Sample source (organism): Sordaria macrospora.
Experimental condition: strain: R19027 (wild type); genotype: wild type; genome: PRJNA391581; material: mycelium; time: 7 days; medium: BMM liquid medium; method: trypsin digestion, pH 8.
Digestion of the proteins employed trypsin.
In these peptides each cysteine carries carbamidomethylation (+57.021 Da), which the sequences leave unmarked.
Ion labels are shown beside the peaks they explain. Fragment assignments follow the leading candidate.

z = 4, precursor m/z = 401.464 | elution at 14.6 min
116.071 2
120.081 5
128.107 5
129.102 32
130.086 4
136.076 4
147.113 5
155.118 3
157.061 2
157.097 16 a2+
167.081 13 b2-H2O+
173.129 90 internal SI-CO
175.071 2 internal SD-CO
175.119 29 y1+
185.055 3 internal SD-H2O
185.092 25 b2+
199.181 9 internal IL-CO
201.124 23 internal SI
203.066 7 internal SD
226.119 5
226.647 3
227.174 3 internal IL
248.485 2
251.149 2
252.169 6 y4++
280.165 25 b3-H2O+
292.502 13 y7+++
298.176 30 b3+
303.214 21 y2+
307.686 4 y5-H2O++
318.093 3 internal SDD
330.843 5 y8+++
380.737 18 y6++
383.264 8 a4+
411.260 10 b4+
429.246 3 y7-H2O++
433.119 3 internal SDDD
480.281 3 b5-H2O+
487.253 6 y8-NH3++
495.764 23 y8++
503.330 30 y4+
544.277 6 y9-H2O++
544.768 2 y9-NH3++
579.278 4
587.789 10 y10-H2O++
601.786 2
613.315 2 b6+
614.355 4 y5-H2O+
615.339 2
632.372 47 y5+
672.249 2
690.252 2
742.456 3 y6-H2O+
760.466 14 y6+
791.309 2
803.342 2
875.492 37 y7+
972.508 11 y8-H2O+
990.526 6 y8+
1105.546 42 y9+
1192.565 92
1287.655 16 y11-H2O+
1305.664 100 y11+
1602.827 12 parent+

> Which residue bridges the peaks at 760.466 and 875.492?
With a residue mass of 115.027, aspartate (D) matches the gap of 115.026.

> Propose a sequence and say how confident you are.
* PSILSDDDKETVKR, secure, 99%

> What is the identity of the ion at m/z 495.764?
The ion at m/z 495.764 is y8++, corresponding to the last 8 residues (DDKETVKR), charge 2+.